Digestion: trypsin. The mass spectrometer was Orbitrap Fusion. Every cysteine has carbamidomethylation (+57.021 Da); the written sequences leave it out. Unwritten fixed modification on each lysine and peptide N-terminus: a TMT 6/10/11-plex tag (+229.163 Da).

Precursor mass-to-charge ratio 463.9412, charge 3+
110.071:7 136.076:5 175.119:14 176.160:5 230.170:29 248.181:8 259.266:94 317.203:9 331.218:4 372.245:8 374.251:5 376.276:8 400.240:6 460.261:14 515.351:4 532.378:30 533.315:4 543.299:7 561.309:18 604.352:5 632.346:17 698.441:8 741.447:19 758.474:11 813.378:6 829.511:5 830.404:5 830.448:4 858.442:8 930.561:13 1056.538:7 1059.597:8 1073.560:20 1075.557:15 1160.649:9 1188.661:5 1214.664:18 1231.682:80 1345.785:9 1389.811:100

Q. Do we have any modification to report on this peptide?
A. Nope.

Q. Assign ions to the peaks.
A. 175.119: y1 +R, 532.378: y2 +K, 758.474: y4 +PE, 829.511: y5 +A, 930.561: y6 +T, 1059.597: y7 +E, 331.218: b1 +T, 460.261: b2 +E, 561.309: b3 +T, 632.346: b4 +A, 858.442: b6 +PE, 515.351: y2-17, 741.447: y4-17, 543.299: b3-18, 533.315: a3, 604.352: a4, 830.448: a6, 1389.811: precursor, 230.170: cleaved tag

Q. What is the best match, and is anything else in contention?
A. TETAPEKR
ID confidence: 99%

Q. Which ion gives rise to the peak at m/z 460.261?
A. The peak at m/z 460.261 belongs to b2, i.e. the first 2 residues (TE), charge 1+.

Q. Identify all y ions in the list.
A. y1, y2, y4, y5, y6 and y7.

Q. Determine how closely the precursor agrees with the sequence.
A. Taking 463.9416 as the calculated m/z, the error equals -0.8 ppm.

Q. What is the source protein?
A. Tyrosine--tRNA ligase 1 (tyrS1, P22326), residues 287 to 294.